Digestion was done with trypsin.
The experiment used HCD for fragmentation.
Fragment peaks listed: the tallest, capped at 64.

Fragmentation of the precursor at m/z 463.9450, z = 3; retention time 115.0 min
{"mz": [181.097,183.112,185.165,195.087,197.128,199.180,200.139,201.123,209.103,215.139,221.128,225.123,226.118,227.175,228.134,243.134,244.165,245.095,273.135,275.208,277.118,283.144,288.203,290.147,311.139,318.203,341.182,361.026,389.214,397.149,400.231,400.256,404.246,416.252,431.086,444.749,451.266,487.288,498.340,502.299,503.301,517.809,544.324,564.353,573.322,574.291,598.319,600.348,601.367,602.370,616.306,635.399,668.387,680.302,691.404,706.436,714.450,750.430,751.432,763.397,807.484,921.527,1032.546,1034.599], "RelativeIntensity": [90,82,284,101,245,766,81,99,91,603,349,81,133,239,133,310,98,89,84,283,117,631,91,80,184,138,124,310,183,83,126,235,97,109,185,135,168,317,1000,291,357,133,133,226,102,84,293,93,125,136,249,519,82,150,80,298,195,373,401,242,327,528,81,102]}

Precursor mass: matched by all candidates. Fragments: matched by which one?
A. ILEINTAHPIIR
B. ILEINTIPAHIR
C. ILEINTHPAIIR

Candidate A. Count the b and y ions that match: 10 for A, 8 for B and 8 for C.

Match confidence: 99%
Marked peaks:
199.180: a2
227.175: b2
288.203: y2
318.203: y5(2+)
404.246: y7(2+)
498.340: y4
517.809: y9(2+)
573.322: y10-H2O(2+)
635.399: y5
706.436: y6
807.484: y7
921.527: y8
Apparently also in the isolation window: NWKPM(ox)IVIVDR [z=3] - y2 290.147, y3 389.214, y4 502.299, y5 601.367, y6 714.450